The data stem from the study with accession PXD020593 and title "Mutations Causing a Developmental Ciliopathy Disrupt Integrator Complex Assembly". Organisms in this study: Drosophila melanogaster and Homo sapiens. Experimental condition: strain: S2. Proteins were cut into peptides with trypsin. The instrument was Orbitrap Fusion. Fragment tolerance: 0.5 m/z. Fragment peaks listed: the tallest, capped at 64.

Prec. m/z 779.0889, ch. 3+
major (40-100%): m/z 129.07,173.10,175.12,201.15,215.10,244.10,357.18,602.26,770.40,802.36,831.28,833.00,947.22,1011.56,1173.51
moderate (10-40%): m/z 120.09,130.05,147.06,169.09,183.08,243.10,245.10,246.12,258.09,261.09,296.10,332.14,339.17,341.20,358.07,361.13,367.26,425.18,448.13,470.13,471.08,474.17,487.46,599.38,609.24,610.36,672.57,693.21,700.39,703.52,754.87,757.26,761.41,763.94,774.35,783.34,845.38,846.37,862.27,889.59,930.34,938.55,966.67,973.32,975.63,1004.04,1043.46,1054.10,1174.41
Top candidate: EALEDIVGHLQSQLSIQLDVK
Chance of being right: 99%
Modified residues: none | Theoretical neutral mass: 2334.2431 Da | Error: +0.8 ppm | Intensity explained: 42% | Backbone bonds with an ion: 14 of 20 | Source protein: T-complex protein 1 subunit gamma (CCT3, P48605) | Location: 129-149 | Measured neutral mass: 2334.245 Da
Annotation: 129.07 -> y1-H2O | 147.06 -> y1 | 173.10 -> a2 | 183.08 -> b2-H2O | 201.15 -> b2 | 246.12 -> y2 | 296.10 -> b3-H2O | 361.13 -> y3 | 425.18 -> b4-H2O | 474.17 -> y4 | 602.26 -> y5 | 754.87 -> y13++ | 770.40 -> b7 | 783.34 -> y14++ | 802.36 -> y7 | 833.00 -> y15++ | 889.59 -> y16++ | 947.22 -> y17++ | 1011.56 -> y18++ | 1043.46 -> y9